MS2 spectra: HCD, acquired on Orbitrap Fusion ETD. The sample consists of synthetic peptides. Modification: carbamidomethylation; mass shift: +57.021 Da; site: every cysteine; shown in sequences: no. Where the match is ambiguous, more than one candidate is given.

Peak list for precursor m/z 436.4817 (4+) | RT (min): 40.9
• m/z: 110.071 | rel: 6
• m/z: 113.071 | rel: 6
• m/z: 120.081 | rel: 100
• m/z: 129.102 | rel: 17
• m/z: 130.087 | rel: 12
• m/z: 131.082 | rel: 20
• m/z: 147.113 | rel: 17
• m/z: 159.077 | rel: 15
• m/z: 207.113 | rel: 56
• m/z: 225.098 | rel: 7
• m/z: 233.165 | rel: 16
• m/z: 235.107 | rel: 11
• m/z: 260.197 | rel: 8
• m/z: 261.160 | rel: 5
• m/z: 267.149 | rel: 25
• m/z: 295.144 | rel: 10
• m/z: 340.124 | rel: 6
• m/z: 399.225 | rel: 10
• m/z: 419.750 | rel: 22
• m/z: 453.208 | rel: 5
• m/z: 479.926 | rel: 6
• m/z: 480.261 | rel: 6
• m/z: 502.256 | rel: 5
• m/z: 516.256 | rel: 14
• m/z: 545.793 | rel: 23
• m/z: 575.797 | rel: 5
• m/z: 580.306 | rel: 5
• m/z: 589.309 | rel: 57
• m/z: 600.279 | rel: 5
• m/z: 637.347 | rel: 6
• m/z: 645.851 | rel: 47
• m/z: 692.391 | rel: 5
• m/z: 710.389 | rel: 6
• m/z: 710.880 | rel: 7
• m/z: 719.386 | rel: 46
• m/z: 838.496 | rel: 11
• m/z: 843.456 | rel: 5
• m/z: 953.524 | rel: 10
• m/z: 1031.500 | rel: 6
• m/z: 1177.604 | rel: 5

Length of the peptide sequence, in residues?
14 residues long.

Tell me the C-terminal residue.
That is lysine (K).

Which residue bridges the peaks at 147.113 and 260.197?
The gap comes to 113.084. The residue that fits is leucine or isoleucine (L/I), residue mass 113.084.

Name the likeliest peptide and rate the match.
ASFFLSHDQRFFLK
Reliability: 99%

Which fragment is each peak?
mz,ion
110.071,Imm-H
120.081,Imm-F
129.102,y1-H2O
130.087,y1-NH3
131.082,a2
147.113,y1
159.077,b2
207.113,int. SF-CO
225.098,int. SH
233.165,int. FL-CO
235.107,int. SF
260.197,y2
261.160,int. FL
267.149,int. FF-CO
295.144,int. FF
340.124,int. SHD
419.750,y6^2
453.208,int. LSHD
479.926,y11^3
480.261,y11^3 isotope
545.793,y8^2
580.306,y9-H2O^2
589.309,y9^2
645.851,y10^2
719.386,y11^2
838.496,y6
953.524,y7
1177.604,y9

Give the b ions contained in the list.
b2.

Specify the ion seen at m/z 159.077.
At m/z 159.077: b2, corresponding to the first 2 residues (AS), charge 1+.

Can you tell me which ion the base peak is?
m/z 120.081 is identified as Imm-F, representing the immonium ion of phenylalanine.